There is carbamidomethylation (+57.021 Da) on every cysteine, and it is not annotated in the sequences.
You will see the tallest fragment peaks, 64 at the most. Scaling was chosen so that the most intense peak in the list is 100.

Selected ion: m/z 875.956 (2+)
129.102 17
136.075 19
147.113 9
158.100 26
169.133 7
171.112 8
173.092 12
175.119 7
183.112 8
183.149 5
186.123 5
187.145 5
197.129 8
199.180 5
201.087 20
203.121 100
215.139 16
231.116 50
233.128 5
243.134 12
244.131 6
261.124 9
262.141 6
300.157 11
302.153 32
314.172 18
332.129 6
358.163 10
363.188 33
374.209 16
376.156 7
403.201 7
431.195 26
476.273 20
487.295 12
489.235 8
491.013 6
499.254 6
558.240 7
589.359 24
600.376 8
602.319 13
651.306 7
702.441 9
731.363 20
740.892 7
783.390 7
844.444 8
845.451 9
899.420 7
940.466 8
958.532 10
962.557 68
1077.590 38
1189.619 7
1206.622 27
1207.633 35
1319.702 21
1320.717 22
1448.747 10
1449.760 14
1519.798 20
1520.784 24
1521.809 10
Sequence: MVAELEDPYILITDK as its M+1 isotope, probability 0.90
Theoretical neutral mass: 1748.8906 Da
Explained intensity: 75%
Backbone bonds with an ion: 12 of 14
Measured neutral mass: 1749.897 Da (M+1 peak)
Fragment annotation:
129.102 y1-H2O
136.075 imm Y
147.113 y1
171.112 int. VA
173.092 int. AE-CO
187.145 int. IT-CO
197.129 int. IT-H2O
201.087 int. AE
203.121 a2
215.139 int. IT
231.116 b2
233.128 int. PY-CO
243.134 int. EL
244.131 y2-H2O
261.124 int. PY
262.141 y2
300.157 int. VAE
302.153 b3
314.172 int. AEL
358.163 int. LED
363.188 y3
374.209 int. PYI
403.201 a4
431.195 b4
476.273 y4
487.295 int. PYIL
489.235 int. DPYI
589.359 y5
600.376 int. PYILI
702.441 y6
962.557 y8
1077.590 y9
1206.622 y10
1207.633 y10 M+1
1319.702 y11
1448.747 y12
1449.760 y12 M+1
1519.798 y13

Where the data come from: Organisms in this study: Anaerostipes caccae and Pseudoramibacter alactolyticus. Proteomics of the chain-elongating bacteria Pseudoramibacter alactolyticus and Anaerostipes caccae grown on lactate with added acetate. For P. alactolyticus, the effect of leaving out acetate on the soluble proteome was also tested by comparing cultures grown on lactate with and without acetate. Mid-exponential cell pellets lysed by bead beating in deoxycholate/B-PER, TCA precipitation, reduction/alkylation, trypsin digestion, C18 tip cleanup; label-free nanoLC-MS/MS on Q Exactive, C18, positive mode, Top10 DDA. Sample details: material: cells; time: mid-exponential phase. The sample was digested using trypsin. Instrument and fragmentation method: Q Exactive, HCD.